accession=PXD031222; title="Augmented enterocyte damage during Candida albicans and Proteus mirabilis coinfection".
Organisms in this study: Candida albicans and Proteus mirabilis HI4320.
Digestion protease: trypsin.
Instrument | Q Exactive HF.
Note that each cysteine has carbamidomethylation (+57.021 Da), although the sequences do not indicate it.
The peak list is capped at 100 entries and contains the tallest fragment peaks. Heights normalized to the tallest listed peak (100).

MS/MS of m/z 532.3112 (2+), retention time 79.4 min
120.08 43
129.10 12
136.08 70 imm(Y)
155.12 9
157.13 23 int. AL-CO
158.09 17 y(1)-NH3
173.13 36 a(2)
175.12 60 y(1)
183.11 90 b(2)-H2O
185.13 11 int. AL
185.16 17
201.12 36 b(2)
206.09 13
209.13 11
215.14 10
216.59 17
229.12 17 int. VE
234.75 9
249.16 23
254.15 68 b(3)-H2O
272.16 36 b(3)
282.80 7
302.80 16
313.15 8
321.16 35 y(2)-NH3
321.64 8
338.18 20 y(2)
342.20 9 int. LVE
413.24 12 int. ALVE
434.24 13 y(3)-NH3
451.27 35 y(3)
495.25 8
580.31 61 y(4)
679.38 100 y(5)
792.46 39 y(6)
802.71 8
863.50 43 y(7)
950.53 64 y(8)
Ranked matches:
  LSALVEIYR (confidence 99%)
Mods: none
Formula: C49H82N12O14
Calculated monoisotopic mass: 1062.6073 Da
Error: +0.5 ppm
Explained intensity: 80%
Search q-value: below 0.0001
Source protein: DNA-directed RNA polymerase subunit beta (rpoB, B4EYU9)
Protein positions: 360-368
Species: Proteus mirabilis
Measured neutral mass: 1062.608 Da
Stretches of unproven order: none